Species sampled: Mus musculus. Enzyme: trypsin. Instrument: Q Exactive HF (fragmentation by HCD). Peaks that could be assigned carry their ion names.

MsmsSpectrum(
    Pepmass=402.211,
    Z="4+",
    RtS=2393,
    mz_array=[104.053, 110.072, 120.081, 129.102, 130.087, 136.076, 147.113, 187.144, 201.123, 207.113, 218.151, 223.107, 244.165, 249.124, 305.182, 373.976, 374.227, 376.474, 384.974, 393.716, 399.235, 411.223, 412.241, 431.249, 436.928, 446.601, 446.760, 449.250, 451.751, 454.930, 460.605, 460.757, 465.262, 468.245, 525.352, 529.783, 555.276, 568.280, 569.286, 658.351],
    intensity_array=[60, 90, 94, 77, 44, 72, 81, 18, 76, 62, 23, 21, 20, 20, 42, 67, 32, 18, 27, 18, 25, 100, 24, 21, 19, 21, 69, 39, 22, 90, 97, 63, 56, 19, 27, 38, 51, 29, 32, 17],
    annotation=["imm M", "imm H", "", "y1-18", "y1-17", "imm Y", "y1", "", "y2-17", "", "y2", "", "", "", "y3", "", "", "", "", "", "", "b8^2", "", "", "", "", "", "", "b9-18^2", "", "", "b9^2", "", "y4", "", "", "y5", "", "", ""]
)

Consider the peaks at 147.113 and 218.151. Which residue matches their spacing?
Spacing 71.038 -> alanine (A), residue mass 71.037.

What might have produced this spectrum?
HGLGNRVSVMSYSAK - confident

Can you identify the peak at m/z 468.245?
The peak at m/z 468.245 is y4: the last 4 residues (YSAK), charge 1+.